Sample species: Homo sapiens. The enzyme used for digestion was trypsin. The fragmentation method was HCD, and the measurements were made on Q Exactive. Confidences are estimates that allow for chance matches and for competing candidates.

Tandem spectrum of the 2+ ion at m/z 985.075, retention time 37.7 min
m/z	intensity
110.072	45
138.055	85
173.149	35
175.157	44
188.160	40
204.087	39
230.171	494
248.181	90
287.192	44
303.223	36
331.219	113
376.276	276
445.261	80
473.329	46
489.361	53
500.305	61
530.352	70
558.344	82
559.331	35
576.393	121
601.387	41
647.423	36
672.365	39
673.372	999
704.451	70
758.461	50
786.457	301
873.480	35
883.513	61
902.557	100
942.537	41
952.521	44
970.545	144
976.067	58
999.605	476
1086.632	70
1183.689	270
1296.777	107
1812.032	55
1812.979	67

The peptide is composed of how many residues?
16 residues in total.

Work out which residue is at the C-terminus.
That is lysine (K).

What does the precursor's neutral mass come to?
1968.135 Da, which is the difference m/z − 1.00728 multiplied by 2.

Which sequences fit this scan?
1) [TMT6plex]-TGGLDLPSPPTGASLK[TMT6plex] 99%

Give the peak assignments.
y1 = 376.276, y2 = 489.361, y3 = 576.393, y4 = 647.423, y5 = 704.451, y7 = 902.557, y8 = 999.605, y8^2 = 500.305, y9 = 1086.632, y10 = 1183.689, y11 = 1296.777, b1 = 331.219, b3 = 445.261, b4 = 558.344, b5 = 673.372, b6 = 786.457, b7 = 883.513, b8 = 970.545, a1 = 303.223, a4 = 530.352, a6 = 758.461, parent-18^2 = 976.067, tag ion = 230.171